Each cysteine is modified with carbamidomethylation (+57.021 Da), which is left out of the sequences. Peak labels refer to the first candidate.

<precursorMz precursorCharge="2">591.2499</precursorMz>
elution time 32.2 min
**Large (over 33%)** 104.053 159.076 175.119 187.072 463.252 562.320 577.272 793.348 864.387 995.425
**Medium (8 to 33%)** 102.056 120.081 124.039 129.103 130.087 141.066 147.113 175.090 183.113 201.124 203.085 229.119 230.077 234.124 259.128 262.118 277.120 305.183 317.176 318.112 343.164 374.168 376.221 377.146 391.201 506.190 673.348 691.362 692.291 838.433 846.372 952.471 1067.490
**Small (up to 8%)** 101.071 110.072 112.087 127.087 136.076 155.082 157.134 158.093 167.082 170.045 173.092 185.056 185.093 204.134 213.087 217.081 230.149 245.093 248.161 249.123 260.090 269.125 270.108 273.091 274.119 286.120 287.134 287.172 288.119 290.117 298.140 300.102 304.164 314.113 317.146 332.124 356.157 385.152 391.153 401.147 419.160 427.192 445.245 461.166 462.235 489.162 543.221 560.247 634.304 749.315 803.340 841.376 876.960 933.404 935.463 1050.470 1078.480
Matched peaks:
ion	m/z
y(1)	175.119
y(2)	304.164
y(4)	577.272
y(6)	793.348
y(7)	864.387
y(8)	995.425
b(2)	187.072
b(3)	318.112
y(1)-NH3	158.093
y(2)-NH3	287.134
y(3)-NH3	374.168
y(4)-NH3	560.247
y(7)-H2O	846.372
b(3)-H2O	300.102
a(2)	159.076
a(3)	290.117
internal AT-H2O	155.082
internal AT	173.092
internal MA-CO	175.090
internal MA	203.085
internal TD	217.081
internal ATD-H2O	270.108
internal WS	274.119
internal ATD	288.119
internal MATD	419.160
imm(E)	102.056
imm(M)	104.053
imm(R-NH3)	112.087
Proposed sequence: GEMATDWSER
Estimated probability: 0.99
Other candidates: none close
Modified residues: none | Elemental formula: C48H72N14O19S | Monoisotopic mass: 1180.4819 Da | Intensity explained: 52% | Source protein: DUF4198 domain-containing protein (TPE_0382, S5ZY15) | Location: 145-154 | Observed mass: 1180.485 Da
Probably co-isolated: IDNFEVSAGTK (2+, m/z 590.80): y(1) 147.113, b(2) 229.119, y(2) 248.161, y(3) 305.183, b(3) 343.164, y(4) 376.221, y(5) 463.252, y(6) 562.320, y(7) 691.362, y(8) 838.433, y(9) 952.471

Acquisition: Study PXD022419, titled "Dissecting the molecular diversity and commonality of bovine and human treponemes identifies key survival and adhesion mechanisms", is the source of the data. Sample details: organism: Treponema pedis; material: cell pellet. The enzyme used for digestion was trypsin. Source instrument: Q Exactive.